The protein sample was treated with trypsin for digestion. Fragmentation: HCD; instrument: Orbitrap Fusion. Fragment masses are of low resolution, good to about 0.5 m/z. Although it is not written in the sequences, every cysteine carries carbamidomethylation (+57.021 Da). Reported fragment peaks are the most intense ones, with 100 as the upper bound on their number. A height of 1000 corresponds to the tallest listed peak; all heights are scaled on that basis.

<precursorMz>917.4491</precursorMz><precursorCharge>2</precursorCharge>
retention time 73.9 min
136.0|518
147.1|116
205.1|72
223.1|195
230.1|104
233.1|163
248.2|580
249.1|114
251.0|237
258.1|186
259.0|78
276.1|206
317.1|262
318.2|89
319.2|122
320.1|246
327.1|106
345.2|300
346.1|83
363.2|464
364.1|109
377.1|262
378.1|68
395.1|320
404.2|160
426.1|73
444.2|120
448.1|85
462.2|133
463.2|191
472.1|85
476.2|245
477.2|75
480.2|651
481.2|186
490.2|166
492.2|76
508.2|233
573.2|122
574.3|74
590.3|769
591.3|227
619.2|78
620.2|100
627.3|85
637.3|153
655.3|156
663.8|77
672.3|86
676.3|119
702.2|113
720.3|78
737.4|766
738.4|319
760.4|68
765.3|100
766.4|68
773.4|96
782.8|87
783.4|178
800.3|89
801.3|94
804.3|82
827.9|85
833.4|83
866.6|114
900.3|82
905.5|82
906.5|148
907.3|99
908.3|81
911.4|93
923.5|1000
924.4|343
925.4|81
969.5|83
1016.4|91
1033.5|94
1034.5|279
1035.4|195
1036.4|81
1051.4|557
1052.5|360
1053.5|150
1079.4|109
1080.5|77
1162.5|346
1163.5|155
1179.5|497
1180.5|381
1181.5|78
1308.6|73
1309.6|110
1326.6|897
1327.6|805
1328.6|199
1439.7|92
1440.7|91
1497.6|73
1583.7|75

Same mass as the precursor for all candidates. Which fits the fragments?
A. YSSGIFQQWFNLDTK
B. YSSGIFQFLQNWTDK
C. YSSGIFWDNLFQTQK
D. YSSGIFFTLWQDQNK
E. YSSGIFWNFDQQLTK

Choice A (YSSGIFQQWFNLDTK).

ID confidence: 0.99
Annotated peaks: y1 at 147.1, a2 at 223.1, y2-H2O at 230.1, b2-H2O at 233.1, y2 at 248.2, b2 at 251.0, b3-H2O at 320.1, y3-H2O at 345.2, y3 at 363.2, y3 M+1 at 364.1, b4-H2O at 377.1, b4 at 395.1, y7^2+ at 462.2, y4 at 476.2, y4 M+1 at 477.2, a5 at 480.2, b5-H2O at 490.2, b5 at 508.2, y5-NH3 at 573.2, y5 at 590.3, y5 M+1 at 591.3, a6 at 627.3, b6-H2O at 637.3, b6 at 655.3, y10^2+ at 663.8, y6 at 737.4, y6 M+1 at 738.4, b7-H2O at 765.3, b7 at 783.4, y7-H2O at 905.5, b8 at 911.4, y7 at 923.5, y7 M+1 at 924.4, y8-H2O at 1033.5, y8-NH3 at 1034.5, y8-NH3 M+1 at 1035.4, y8 at 1051.4, y8 M+1 at 1052.5, b9-H2O at 1079.4, y9-NH3 at 1162.5, y9-NH3 M+1 at 1163.5, y9 at 1179.5, y9 M+1 at 1180.5, y10-H2O at 1308.6, y10-NH3 at 1309.6, y10 at 1326.6, y10 M+1 at 1327.6, y11 at 1439.7, y11 M+1 at 1440.7, y13 at 1583.7